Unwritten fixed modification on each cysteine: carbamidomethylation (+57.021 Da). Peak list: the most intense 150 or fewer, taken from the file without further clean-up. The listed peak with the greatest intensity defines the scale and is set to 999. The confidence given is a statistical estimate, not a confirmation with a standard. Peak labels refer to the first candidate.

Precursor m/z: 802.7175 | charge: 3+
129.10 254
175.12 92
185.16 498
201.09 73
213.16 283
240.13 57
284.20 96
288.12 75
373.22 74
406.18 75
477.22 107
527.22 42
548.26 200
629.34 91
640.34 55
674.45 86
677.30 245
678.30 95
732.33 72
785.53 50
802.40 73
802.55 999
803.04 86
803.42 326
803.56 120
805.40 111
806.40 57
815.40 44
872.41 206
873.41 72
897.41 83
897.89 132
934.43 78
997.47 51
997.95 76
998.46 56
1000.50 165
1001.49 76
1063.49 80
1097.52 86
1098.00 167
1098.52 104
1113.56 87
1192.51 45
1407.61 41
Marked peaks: a(2) at 185.16 | b(2) at 213.16 | y(6) at 677.30 | y(5) at 548.26 | y(7) at 805.40 | y(4) at 477.22 | b(3) at 284.20 | y(6) iso1 at 678.30 | y(1) at 175.12 | y(15)++ at 897.41 | y(9) at 1063.49 | y(8) at 934.43 | int AES at 288.12 | y(3) at 406.18 | int AE at 201.09 | y(7) iso1 at 806.40 | y(17)++ at 997.47 | y(10) at 1192.51 | y(12) at 1407.61
Suggested sequence: LVAESLKEESQEEEKEAAACR (prob. 0.99)
Modifications: only the fixed ones
Chemical formula: C98H164N28O40S
Error: -3.1 ppm
Intensity explained: 39%
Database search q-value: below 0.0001
From protein: Anoctamin (Ano10, A0ABK0LE79)
Location: 798-818
Organism: Rattus norvegicus
Residues the ladder does not order: L1-V2, S5-L6, K7-E9, S10-Q11, A19-C20

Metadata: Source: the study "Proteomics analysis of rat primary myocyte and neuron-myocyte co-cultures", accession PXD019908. Sample: Rattus norvegicus. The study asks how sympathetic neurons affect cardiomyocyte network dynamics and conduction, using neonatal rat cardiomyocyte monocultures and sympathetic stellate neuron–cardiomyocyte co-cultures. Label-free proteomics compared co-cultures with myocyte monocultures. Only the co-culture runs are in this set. The proteins had been digested by trypsin. Measurements were performed with Q Exactive as the instrument.